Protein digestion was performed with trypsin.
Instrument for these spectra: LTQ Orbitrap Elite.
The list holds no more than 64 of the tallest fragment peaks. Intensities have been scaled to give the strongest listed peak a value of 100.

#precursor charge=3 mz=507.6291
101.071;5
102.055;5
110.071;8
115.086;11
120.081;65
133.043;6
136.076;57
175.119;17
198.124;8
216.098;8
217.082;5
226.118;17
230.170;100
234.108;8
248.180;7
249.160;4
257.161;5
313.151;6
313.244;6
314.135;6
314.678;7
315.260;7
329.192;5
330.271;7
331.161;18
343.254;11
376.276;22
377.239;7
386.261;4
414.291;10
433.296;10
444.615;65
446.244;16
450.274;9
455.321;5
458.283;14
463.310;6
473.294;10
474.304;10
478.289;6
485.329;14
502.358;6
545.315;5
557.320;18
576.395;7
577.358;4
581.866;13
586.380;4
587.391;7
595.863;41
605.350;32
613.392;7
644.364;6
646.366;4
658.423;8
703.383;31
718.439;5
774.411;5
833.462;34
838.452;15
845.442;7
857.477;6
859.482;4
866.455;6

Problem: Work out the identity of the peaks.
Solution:
mz,ion
234.108,y(2)+
331.161,y(3)+
377.239,b(1)+
605.350,b(3)+
718.439,b(4)+
833.462,b(5)+
595.863,b(6)++
216.098,y(2)-H2O+
217.082,y(2)-NH3+
313.151,y(3)-H2O+
314.135,y(3)-NH3+
478.289,a(2)+
577.358,a(3)+
586.380,int LDK[+229.1629]
101.071,imm(Q)
102.055,imm(E)
120.081,imm(F)
230.170,tag ion

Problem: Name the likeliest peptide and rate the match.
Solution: [+229.1629]-FEVLDK[+229.1629]PQS
Assignment confidence: 99%

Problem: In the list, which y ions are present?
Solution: y2 and y3.

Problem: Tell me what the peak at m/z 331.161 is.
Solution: m/z 331.161 is identified as y(3)+, representing the last 3 residues (PQS), charge 1+.

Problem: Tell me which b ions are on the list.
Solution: b1, b3, b4, b5 and b6.

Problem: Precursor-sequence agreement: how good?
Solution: Expected m/z 507.6290; deviation +0.2 ppm.